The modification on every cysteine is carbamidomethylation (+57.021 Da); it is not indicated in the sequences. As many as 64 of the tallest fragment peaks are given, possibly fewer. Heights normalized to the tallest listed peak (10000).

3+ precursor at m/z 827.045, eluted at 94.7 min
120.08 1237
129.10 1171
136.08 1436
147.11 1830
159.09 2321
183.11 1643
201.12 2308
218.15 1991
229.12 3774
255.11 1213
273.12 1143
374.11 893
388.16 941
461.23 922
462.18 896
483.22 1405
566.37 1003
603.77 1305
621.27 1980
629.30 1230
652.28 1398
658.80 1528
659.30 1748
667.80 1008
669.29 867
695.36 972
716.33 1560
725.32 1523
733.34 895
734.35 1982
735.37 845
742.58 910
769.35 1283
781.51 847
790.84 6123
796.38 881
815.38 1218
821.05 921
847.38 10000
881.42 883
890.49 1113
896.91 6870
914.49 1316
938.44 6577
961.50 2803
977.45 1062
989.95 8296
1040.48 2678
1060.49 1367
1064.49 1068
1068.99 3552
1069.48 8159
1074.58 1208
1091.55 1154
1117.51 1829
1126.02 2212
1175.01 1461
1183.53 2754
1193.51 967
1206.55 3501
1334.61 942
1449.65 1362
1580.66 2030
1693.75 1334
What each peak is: {"y(1) +K": 147.11, "y(2) +A": 218.15, "y(4) +NE": 461.23, "y(5) +C": 621.27, "y(6) +L": 734.35, "y(7) +F": 881.42, "y(8) +G": 938.44, "y(9) +M": 1069.48, "y(10) +H": 1206.55, "y(10)++": 603.77, "y(11) +Q": 1334.61, "y(11)++": 667.80, "y(12) +D": 1449.65, "y(12)++": 725.32, "y(13) +M": 1580.66, "y(13)++": 790.84, "y(14) +L": 1693.75, "y(14)++": 847.38, "y(15)++ +V": 896.91, "y(16)++ +W": 989.95, "y(17)++ +T": 1040.48, "y(18)++ +G": 1068.99, "y(19)++ +N": 1126.02, "y(20)++ +D": 1183.53, "b(2) +LD": 229.12, "y(1)-H2O": 129.10, "y(6)-H2O": 716.33, "y(11)-H2O++": 658.80, "y(11)-NH3++": 659.30, "y(18)-NH3++": 1060.49, "y(19)-NH3++": 1117.51, "y(20)-NH3++": 1175.01, "b(5)-H2O": 483.22, "b(6)-H2O": 669.29, "b(7)-NH3": 769.35, "a(2)": 201.12, "precursor-H2O+++": 821.05, "int. NGT-H2O": 255.11, "int. NGT": 273.12, "Imm-F": 120.08, "Imm-W": 159.09}
Candidate: LDNGTWVLMDQHMGFLCNEAK
Probability correct: 99%
Mods: only the fixed ones; Chemical formula: C107H163N29O33S3; Backbone bonds with an ion: 19 of 20; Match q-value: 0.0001; Protein match: DNA dC->dU-editing enzyme APOBEC-3B (APOBEC3B, Q9UH17); Order not fixed by the main ion series: N18-E19

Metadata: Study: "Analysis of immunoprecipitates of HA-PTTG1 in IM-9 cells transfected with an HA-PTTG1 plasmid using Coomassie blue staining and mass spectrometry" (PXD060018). The sample is from Homo sapiens. Sample conditions: strain: IM-9; material: cells; genotype: overexpression of HA-PTTG1; treatment: anti-HA immunoprecipitation (bait HA-PTTG1); extract: anti-HA agarose immunoprecipitate, SDS-PAGE gel bands. Peptides were generated by digestion with trypsin. Fragmentation was carried out by HCD, with LTQ Orbitrap as the instrument.